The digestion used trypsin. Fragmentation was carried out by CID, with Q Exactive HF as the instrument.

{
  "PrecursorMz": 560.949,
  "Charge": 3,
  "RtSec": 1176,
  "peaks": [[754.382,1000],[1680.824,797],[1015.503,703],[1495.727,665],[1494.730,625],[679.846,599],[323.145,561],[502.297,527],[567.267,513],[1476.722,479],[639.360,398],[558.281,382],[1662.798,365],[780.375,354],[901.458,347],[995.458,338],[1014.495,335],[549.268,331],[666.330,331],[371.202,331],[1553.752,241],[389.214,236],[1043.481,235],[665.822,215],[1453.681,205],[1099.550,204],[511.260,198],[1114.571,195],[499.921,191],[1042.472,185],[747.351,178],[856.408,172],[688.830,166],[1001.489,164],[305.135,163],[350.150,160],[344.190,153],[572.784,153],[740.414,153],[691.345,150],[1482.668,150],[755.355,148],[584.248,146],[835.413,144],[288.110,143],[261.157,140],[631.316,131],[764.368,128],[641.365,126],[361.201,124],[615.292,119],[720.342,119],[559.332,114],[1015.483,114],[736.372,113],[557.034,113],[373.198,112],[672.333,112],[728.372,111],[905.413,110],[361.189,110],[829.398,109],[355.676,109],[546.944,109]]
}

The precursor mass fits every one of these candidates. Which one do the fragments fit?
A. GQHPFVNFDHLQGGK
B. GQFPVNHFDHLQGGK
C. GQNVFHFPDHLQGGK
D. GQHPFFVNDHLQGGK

Option A.

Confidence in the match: 99%
Fragment annotation: [(261.157, "y3"), (305.135, "b3-18"), (323.145, "b3"), (361.189, "int. FVN"), (371.202, "y4-18"), (389.214, "y4"), (502.297, "y5"), (549.268, "y10-17^2"), (567.267, "b5"), (631.316, "y11^2"), (639.360, "y6"), (666.330, "b6"), (679.846, "y12^2"), (736.372, "y7-18"), (754.382, "y7"), (780.375, "b7"), (901.458, "y8"), (1015.503, "y9"), (1042.472, "b9"), (1043.481, "b9 isotope"), (1114.571, "y10"), (1495.727, "y13"), (1680.824, "precursor")]